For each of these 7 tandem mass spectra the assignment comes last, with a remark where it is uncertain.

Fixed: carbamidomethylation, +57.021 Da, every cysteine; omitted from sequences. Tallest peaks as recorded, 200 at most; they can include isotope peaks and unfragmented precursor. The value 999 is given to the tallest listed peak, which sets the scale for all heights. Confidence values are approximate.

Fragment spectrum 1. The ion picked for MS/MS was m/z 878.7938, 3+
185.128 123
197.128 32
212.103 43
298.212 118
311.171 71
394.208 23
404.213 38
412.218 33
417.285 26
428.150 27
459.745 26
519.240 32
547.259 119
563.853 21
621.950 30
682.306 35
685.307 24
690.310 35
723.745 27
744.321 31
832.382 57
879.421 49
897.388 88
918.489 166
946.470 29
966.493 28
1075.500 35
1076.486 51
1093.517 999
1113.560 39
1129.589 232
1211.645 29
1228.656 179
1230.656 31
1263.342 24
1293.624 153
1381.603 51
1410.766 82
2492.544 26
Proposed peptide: ALLFSKEEPNVLSIPVNTYDAEGK, highly likely
Organism: Nitrososphaera viennensis | Residues the ladder does not order: A1-L2, F4-E8, P9-N10, S13-I14, P15-V16, N17-T18, A21-K24
Peak annotations:
185.128	b2
197.128	PV internal
212.103	PN internal
298.212	b3
311.171	PNV internal
404.213	y4
412.218	PVNT internal
459.745	b8^2
519.240	y5
547.259	y10^2
682.306	y6
690.310	PVNTYD internal
897.388	y8
918.489	b8
1075.500	y10-H2O
1076.486	y10-NH3
1093.517	y10
1129.589	b10
1211.645	b11-NH3
1228.656	b11
1293.624	y12
1410.766	b13-H2O

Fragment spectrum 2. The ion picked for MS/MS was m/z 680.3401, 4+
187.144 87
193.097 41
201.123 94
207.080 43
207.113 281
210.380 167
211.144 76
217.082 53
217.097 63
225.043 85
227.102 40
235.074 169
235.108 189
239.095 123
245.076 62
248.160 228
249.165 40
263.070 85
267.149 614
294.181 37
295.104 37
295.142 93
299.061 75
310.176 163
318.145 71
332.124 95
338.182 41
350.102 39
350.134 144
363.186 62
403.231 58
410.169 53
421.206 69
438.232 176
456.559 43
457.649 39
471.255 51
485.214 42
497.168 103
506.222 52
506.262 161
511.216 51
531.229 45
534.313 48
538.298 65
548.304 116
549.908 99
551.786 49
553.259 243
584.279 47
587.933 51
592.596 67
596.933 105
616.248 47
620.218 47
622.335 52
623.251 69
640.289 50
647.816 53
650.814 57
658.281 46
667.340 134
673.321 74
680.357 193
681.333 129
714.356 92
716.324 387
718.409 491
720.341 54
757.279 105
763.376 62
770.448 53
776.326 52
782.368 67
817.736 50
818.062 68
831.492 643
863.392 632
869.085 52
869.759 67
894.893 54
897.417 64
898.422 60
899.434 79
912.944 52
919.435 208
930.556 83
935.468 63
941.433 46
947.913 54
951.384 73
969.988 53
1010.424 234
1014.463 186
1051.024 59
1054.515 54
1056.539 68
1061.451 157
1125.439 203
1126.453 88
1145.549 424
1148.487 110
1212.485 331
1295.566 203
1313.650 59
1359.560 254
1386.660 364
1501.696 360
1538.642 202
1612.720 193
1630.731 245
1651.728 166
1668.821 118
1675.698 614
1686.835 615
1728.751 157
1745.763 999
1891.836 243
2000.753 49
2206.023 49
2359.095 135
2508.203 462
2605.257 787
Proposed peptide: LPGYSTYLHPYDEDHVIGIGKDTK, almost certain
Organism: Nitrososphaera viennensis | Residues the ladder does not order: S5-Y7, L8-H9, P10-D14, G18-I19, G20-K21, T23-K24
Peak annotations:
211.144	b2
248.160	y2
249.165	y2 13C
318.145	PGY internal
363.186	y3
506.222	PGYST internal
534.313	y10^2
548.304	y5
596.933	b15^3
620.218	PYDED internal
718.409	y7
757.279	PYDEDH internal
763.376	y20^3
782.368	b7
817.736	y21^3
831.492	y8
869.085	y23^3
894.893	b15^2
930.556	y9
1651.728	b14
1668.821	y15-H2O
1686.835	y15
2508.203	y22
2605.257	y23

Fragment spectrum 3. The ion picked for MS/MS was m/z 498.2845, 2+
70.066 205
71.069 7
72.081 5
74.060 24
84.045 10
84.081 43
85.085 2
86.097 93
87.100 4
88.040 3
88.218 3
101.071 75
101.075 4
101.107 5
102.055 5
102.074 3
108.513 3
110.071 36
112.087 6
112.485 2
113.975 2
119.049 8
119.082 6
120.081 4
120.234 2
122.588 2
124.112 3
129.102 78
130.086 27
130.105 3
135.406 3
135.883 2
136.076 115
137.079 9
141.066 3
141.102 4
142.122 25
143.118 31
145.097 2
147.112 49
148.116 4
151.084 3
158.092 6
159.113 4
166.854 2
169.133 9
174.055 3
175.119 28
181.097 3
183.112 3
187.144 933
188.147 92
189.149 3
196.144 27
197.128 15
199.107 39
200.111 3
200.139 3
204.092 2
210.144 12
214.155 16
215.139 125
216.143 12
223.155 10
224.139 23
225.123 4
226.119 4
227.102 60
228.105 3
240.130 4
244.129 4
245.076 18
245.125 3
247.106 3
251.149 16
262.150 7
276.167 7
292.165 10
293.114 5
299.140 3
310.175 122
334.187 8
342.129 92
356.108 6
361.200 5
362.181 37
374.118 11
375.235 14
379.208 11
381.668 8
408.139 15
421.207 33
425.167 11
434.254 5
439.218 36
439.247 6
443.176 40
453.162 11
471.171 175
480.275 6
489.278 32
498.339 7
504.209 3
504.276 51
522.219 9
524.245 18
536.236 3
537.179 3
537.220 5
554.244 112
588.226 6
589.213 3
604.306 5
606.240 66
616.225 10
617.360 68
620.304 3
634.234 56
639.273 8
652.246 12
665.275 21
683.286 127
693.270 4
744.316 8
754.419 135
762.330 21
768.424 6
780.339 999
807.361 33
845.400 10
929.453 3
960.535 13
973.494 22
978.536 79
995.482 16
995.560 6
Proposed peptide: QLHIEISR, highly likely
Organism: Nitrososphaera viennensis | Residues the ladder does not order: none
Peak annotations:
84.045	Imm-E-H2O
86.097	Imm-L/I
87.100	Imm-L/I 13C
101.071	a1
102.055	Imm-E
110.071	Imm-H
112.087	Imm-R-NH3
158.092	y1-NH3
175.119	y1
214.155	a2
224.139	b2-H2O
225.123	b2-NH3
244.129	y4-NH3^2
245.125	y2-NH3
262.150	y2
361.200	b3-H2O
362.181	b3-NH3
375.235	y3
379.208	b3
434.254	y7^2
489.278	precursor-H2O^2
504.276	y4
604.306	b5-NH3
617.360	y5
754.419	y6
995.560	precursor

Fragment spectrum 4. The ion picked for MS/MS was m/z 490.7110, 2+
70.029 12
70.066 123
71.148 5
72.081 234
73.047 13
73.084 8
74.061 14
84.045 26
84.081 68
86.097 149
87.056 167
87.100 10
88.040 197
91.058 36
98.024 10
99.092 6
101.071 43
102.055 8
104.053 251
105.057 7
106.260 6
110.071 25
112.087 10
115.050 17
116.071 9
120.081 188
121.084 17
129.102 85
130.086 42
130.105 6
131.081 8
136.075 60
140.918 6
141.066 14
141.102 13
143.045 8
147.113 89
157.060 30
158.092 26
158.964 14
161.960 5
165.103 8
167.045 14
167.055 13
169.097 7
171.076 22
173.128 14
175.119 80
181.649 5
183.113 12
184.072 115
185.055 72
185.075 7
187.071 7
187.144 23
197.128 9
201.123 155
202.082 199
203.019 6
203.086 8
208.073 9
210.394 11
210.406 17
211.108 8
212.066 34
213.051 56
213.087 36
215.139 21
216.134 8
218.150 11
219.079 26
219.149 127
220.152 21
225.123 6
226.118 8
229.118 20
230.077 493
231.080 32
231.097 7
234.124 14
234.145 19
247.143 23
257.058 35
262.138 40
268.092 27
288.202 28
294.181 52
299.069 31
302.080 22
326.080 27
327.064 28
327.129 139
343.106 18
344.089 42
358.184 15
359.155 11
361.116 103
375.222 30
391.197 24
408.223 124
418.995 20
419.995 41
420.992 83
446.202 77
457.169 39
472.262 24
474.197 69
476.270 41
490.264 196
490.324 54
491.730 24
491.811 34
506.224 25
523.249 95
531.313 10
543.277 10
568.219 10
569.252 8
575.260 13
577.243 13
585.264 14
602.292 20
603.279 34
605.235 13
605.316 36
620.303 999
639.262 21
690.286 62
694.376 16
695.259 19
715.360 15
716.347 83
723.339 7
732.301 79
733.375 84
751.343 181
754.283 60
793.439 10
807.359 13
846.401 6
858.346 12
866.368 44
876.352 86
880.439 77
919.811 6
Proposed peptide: NDMPDNFK, almost certain
Organism: Nitrososphaera viennensis | Residues the ladder does not order: none
Peak annotations:
70.066	Imm-P
84.081	Imm-K-NH3
87.056	a1
88.040	Imm-D
104.053	Imm-M
105.057	Imm-M 13C
120.081	Imm-F
121.084	Imm-F 13C
129.102	y1-H2O
130.086	y1-NH3
130.105	y1-H2O 13C
147.113	y1
202.082	a2
203.086	a2 13C
212.066	b2-H2O
213.051	b2-NH3
213.087	PD internal
230.077	b2
231.080	b2 13C
294.181	y2
327.129	PDN internal
343.106	b3-H2O
344.089	b3-NH3
361.116	b3
391.197	y3-NH3
408.223	y3
474.197	PDNF internal
506.224	y4-NH3
523.249	y4
602.292	y5-H2O
603.279	y5-NH3
620.303	y5
751.343	y6
866.368	y7

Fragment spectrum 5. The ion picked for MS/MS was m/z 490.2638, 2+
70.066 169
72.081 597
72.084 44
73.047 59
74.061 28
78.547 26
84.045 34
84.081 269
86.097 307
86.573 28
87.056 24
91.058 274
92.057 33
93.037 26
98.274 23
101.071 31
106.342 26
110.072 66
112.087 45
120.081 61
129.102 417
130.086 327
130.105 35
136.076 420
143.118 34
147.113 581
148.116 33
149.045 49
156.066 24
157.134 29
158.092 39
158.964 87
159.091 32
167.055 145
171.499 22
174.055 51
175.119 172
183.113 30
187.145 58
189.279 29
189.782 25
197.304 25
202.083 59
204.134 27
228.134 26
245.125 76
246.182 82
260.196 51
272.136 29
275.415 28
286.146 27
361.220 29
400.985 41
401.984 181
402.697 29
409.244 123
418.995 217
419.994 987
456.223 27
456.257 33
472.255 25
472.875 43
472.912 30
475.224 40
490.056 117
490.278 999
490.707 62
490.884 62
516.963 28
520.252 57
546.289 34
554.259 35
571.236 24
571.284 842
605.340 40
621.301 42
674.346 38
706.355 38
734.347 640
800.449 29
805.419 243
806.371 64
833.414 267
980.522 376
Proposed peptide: RDAIDYVK, almost certain
Organism: Nitrososphaera viennensis | Residues the ladder does not order: R1-D2, A3-I4
Peak annotations:
72.081	Imm-V
84.081	Imm-K-NH3
86.097	Imm-L/I
112.087	Imm-R-NH3
129.102	y1-H2O
130.086	y1-NH3
130.105	y1-H2O 13C
136.076	Imm-Y
147.113	y1
148.116	y1 13C
246.182	y2
272.136	b2
286.146	b5^2
409.244	y3
456.257	b4
554.259	b5-NH3
571.284	b5
706.355	a6
734.347	b6
805.419	a7
833.414	b7

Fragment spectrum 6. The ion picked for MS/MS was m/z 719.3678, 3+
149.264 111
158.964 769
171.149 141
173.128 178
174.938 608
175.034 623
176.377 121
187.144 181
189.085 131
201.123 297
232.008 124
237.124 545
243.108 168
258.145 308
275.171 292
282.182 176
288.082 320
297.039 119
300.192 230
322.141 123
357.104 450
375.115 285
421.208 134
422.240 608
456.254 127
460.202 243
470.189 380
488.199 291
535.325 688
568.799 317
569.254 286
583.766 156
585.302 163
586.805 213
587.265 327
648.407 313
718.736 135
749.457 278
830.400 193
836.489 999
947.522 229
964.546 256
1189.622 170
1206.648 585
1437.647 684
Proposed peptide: DGDSIVVTYGGQQSTILFQK, almost certain
Organism: Nitrososphaera viennensis | Residues the ladder does not order: D1-D3, V7-Y9, G10-Q12, Q19-K20
Peak annotations:
173.128	SI-CO internal
189.085	ST internal
201.123	SI internal
243.108	GGQ internal
258.145	y2-NH3
275.171	y2
282.182	SIV-H2O internal
288.082	b3
300.192	SIV internal
322.141	TYG internal
357.104	b4-H2O
375.115	b4
421.208	VTYG internal
422.240	y3
460.202	a5
470.189	b5-H2O
488.199	b5
535.325	y4
569.254	b6-H2O
587.265	b6
648.407	y5
749.457	y6
836.489	y7
947.522	y8-NH3
964.546	y8
1189.622	y11-NH3
1206.648	y11

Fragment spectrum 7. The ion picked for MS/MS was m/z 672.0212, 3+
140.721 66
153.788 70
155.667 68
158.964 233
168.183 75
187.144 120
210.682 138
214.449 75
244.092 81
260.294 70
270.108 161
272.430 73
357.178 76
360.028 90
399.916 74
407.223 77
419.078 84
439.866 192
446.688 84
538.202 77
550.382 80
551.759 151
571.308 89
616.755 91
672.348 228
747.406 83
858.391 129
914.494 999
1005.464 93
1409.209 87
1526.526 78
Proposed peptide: TIQDLPGDFLPAQGVDLSK, about even
Peak annotations:
187.144	a2
270.108	PGD internal
357.178	IQD internal
571.308	b5
914.494	y9

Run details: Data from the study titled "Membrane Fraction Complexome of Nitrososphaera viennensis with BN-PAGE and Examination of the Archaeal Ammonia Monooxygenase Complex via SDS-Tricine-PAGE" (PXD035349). The specimen is from Nitrososphaera viennensis EN76. Proteins were proteolysed with trypsin. Spectrometer: Q Exactive HF. Fragment peaks have been charge-reduced to 1+ wherever their charge could be determined.